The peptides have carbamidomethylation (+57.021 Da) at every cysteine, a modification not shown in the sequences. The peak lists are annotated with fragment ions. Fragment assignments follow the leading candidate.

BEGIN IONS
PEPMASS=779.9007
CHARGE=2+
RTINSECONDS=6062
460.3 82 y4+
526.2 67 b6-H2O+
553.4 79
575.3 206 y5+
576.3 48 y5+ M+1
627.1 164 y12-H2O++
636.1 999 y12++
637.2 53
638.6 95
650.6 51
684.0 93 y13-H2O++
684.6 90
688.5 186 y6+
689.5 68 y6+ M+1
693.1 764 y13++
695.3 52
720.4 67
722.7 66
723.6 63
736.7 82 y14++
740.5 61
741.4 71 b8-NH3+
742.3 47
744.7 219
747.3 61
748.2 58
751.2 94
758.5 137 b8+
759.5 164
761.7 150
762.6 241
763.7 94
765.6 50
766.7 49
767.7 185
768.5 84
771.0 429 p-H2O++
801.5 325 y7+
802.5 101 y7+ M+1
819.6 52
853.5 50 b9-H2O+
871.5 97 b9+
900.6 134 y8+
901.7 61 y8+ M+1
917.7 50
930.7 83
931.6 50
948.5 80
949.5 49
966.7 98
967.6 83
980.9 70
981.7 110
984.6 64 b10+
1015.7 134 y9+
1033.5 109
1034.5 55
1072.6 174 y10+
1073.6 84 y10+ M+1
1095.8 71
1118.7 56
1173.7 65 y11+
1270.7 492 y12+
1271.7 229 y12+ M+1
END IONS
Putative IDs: {"SSNPTGDVLLDEALK": "99%"}
Precursor mass error: -1.1 ppm | Share of listed intensity explained: 63% | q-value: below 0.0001 | Source protein: Golgi phosphoprotein 3 (CGI_10003477, K1QHN9) | Observed mass: 1557.787 Da | Order not fixed by the main ion series: E12-K15

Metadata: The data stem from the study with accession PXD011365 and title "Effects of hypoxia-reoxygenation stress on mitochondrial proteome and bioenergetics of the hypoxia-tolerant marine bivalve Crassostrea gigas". Sampled organism(s): Magallana gigas. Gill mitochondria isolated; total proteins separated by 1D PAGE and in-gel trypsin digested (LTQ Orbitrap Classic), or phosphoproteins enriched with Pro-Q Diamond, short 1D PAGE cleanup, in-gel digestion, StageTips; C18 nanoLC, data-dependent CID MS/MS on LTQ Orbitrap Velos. Conditions of this sample: material: gill mitochondria; extract: phosphoprotein-enriched mitochondrial proteins. Enzymatic digestion was performed using trypsin. The experiment used CID for fragmentation. The fragment scans are low resolution (about ±0.5 m/z).